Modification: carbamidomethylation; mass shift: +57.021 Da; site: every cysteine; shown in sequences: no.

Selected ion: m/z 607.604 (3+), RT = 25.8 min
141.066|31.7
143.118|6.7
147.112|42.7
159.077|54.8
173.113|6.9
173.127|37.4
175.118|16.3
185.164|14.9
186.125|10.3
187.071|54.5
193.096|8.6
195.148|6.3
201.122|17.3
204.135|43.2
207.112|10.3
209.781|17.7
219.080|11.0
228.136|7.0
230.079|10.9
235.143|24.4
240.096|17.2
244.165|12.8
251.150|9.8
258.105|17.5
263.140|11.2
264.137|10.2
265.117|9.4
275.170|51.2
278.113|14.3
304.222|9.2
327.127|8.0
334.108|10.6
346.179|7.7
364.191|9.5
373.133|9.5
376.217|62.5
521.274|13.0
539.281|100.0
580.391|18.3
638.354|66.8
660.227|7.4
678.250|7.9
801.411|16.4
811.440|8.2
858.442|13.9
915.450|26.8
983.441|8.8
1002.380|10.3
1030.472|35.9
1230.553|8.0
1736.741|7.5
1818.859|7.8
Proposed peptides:
1. GEADAM[Oxidation]SLDGGYVYTAGK | secure
Matched intensity: 75%
Bond coverage: 14 of 17
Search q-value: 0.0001
Residues the ladder does not order: G1-E2, A5-S7
Marked peaks: y1 (147.112), a2 (159.077), internal-SL-CO (173.127), y2-H2O (186.125), b2 (187.071), internal-SL (201.122), y2 (204.135), internal-AM[Oxidation] (219.080), internal-YV-CO (235.143), b3-H2O (240.096), b3 (258.105), internal-YV (263.140), internal-YT (265.117), y3 (275.170), internal-GGY (278.113), internal-DAM[Oxidation] (334.108), b4 (373.133), y4 (376.217), y5-H2O (521.274), y5 (539.281), y6 (638.354), b7-H2O (660.227), b7 (678.250), y7 (801.411), y8 (858.442), y9 (915.450), b11-H2O (1002.380), y10 (1030.472)

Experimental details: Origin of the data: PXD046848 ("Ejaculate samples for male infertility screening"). The sample analysed here came from Homo sapiens. The study compares the proteome of whole ejaculate with the proteomes of seminal plasma and spermatozoa separated from the same ejaculate. The aim is to judge whether ejaculate can serve as a simple specimen for protein markers of male fertility. Semen came from three healthy normozoospermic fertile donors; each fraction was measured by label-free shotgun proteomics with technical replicate injections. Conditions of this sample: material: seminal plasma; clinical group: healthy normozoospermic fertile. The protein sample was treated with trypsin for digestion. The instrument was Q Exactive HF.